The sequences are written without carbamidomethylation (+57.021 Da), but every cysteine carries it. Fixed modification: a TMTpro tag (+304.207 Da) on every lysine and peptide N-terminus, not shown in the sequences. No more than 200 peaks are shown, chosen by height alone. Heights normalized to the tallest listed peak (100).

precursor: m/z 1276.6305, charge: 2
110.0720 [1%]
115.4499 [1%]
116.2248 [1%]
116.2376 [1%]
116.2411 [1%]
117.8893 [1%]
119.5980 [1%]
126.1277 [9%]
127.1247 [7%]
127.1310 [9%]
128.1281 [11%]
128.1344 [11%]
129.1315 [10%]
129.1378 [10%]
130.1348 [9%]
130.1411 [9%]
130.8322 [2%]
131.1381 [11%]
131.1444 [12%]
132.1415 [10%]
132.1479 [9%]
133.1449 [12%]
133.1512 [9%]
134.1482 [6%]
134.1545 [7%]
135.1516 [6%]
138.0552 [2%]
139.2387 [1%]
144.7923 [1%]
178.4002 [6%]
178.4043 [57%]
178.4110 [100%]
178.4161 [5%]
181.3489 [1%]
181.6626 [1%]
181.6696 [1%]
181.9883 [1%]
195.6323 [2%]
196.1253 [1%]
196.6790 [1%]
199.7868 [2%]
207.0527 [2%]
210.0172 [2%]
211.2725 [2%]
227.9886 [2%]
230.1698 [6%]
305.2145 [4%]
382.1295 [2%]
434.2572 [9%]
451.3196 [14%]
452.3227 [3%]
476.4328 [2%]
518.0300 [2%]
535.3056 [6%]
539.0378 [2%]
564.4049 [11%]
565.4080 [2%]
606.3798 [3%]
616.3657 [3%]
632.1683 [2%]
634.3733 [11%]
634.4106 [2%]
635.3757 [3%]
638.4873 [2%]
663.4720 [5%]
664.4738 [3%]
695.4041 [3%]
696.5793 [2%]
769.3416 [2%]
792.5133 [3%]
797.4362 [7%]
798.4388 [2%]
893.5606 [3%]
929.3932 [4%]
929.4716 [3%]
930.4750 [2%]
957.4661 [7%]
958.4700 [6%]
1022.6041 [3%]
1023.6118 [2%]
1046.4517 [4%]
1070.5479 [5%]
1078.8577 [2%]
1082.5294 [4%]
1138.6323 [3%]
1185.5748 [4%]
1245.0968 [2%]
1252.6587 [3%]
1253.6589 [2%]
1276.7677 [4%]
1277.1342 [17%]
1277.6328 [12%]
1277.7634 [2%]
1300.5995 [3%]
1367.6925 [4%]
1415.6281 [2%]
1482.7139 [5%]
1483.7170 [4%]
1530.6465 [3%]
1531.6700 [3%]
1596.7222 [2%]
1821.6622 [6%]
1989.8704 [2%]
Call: ETVYCLN(+0.98)DDDETEVLK (prob. 0.99)
Elemental formula: C97[13C]14H176N20[15N]4O41S; Theoretical neutral mass: 2551.2497 Da; Precursor error: -1.3 ppm; Cleavages seen: 15 of 15; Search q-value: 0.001; From protein: X-ray repair cross-complementing protein 5 (XRCC5, P13010); Species: Homo sapiens; Order taken from the database: none
Annotation:
reporter 126.1277
reporter 127.1247
reporter 127.1310
reporter 128.1281
reporter 128.1344
reporter 129.1315
reporter 129.1378
reporter 130.1348
reporter 130.1411
reporter 131.1381
reporter 131.1444
reporter 132.1415
reporter 132.1479
reporter 133.1449
reporter 133.1512
reporter 134.1482
reporter 134.1545
reporter 135.1516
cleaved tag 305.2145
b1 434.2572
y1 451.3196
y1 iso1 452.3227
b2 535.3056
y2 564.4049
y2 iso1 565.4080
a3 606.3798
b3-H2O 616.3657
b3 634.3733
b3 iso1 635.3757
y3 663.4720
y3 iso1 664.4738
y4 792.5133
b4 797.4362
b4 iso1 798.4388
y5 893.5606
a5 929.4716
a5 iso1 930.4750
b5 957.4661
b5 iso1 958.4700
y6 1022.6041
y6 iso1 1023.6118
b6 1070.5479
b7 1185.5748
y8 1252.6587
y8 iso1 1253.6589
b8 1300.5995
y9 1367.6925
b9 1415.6281
y10 1482.7139
y10 iso1 1483.7170
b10 1530.6465

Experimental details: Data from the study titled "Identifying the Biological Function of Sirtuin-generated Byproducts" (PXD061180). The sample under study is from Homo sapiens. Sample details: strain: HCT116; material: cell lysate; extract: soluble fraction after 48-58 °C heat gradient; multiplexed treatments: water control, O-acetyl-ADP-ribose, ADP-ribose, nicotinamide, NAD, AMP (1 mM each). Digestion of the proteins employed trypsin. Spectra were acquired by HCD fragmentation; the instrument was Orbitrap Fusion Lumos.